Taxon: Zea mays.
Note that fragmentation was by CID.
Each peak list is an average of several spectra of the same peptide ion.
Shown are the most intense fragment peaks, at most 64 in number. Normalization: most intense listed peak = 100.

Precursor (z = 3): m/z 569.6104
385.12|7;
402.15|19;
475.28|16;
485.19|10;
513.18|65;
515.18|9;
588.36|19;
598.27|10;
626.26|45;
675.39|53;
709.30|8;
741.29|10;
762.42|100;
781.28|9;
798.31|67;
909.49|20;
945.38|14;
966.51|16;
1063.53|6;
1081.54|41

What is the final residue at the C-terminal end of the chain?
Lysine (K).

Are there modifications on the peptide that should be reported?
Yes. Reportable: carbamidomethylation on C3 and deamidation on N6.

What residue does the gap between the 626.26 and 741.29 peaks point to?
The step is 115.03; asparagine (N) with deamidation has residue mass 115.03 and matches it.

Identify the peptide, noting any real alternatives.
- HSC[Carbamidomethyl]QIN[Deamidated]GFSSLNLTK | 99%

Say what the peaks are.
ion	m/z
y7	762.42
b7	798.31
b4	513.18
y6	675.39
b5	626.26
y10	1081.54
y8	909.49
y5	588.36
y9	966.51
y4	475.28
b8	945.38
a5	598.27
a4	485.19
b6	741.29
b7-NH3	781.28
b3	385.12
y10-H2O	1063.53